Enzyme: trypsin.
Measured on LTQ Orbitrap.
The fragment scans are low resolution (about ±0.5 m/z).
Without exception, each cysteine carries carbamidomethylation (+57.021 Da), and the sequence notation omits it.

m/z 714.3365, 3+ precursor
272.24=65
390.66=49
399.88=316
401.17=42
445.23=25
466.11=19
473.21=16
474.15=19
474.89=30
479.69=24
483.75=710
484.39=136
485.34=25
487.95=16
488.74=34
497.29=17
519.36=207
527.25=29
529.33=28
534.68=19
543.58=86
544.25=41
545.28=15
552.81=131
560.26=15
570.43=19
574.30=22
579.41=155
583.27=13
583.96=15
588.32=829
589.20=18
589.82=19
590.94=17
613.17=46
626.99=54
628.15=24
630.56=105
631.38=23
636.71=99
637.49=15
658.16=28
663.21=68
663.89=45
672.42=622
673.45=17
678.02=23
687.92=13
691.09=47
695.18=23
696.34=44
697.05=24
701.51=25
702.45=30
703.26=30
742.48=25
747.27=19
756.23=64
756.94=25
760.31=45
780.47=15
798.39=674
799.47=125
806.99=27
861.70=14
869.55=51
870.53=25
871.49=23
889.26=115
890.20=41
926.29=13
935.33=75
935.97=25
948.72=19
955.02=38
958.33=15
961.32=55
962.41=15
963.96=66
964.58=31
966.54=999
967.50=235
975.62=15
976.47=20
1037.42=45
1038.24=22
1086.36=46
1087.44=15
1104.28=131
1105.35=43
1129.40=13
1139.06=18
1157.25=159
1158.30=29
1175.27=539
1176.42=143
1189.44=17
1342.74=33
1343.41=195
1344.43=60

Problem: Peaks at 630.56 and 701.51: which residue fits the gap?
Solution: Difference 70.95, in line with alanine (A) (residue mass 71.04).

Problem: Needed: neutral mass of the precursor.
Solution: Neutral mass: 2139.988 Da; formula: (m/z − 1.00728) × 3.

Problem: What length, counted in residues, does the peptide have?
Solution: It contains 22 residues.

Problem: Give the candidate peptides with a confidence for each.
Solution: TLGGGSSAEESQAPAPATQEPR, secure

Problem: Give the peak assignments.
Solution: y3 401.17; y4 529.33; y5 630.56; y6 701.51; y7 798.39; y7(2+) 399.88; y9 966.54; y9(2+) 483.75; y10 1037.42; y10(2+) 519.36; y12(2+) 626.99; y20(2+) 963.96; b9 760.31; b10 889.26; b11(2+) 488.74; b12 1104.28; b12(2+) 552.81; b13 1175.27; b13(2+) 588.32; b14(2+) 636.71; b15 1343.41; b15(2+) 672.42; b18(2+) 806.99; b12-18(2+) 543.58; b13-18(2+) 579.41; y7 M+1 799.47; b10 M+1 890.20; y9 M+1 967.50; y10 M+1 1038.24; b12 M+1 1105.35; b13 M+1 1176.42; b15 M+1 1344.43

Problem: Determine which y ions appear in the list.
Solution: y3, y4, y5, y6, y7, y9, y10, y12 and y20.